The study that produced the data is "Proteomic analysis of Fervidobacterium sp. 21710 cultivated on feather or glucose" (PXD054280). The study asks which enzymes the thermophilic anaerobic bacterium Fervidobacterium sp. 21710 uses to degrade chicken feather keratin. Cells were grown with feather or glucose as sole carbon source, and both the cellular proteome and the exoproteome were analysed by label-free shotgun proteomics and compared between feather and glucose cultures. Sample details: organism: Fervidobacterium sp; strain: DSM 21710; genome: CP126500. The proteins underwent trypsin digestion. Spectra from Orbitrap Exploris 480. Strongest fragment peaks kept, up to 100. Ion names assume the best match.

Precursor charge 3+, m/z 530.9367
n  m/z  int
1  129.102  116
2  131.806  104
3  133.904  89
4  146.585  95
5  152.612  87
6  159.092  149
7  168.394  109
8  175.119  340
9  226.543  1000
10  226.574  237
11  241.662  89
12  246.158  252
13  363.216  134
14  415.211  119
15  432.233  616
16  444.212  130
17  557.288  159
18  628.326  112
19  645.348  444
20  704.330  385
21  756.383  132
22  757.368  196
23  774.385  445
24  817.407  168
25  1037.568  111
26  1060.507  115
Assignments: 175.119 is y1, 246.158 is y2, 432.233 is y3, 645.348 is y5, 774.385 is y6, 704.330 is b6, 817.407 is b7, 1060.507 is b9, 415.211 is y3-NH3, 628.326 is y5-NH3, 756.383 is y6-H2O, 757.368 is y6-NH3, 444.212 is KEEG internal, 159.092 is immonium W
Shortlist:
1) M(ox)LKEEGIENVWAR - 99%
Modified residues: oxidation on M1
Precursor mass error: +0.7 ppm
Bonds covered: 7 of 12
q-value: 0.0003
Measured neutral mass: 1589.788 Da
Residues whose order the peaks leave open: M1-G6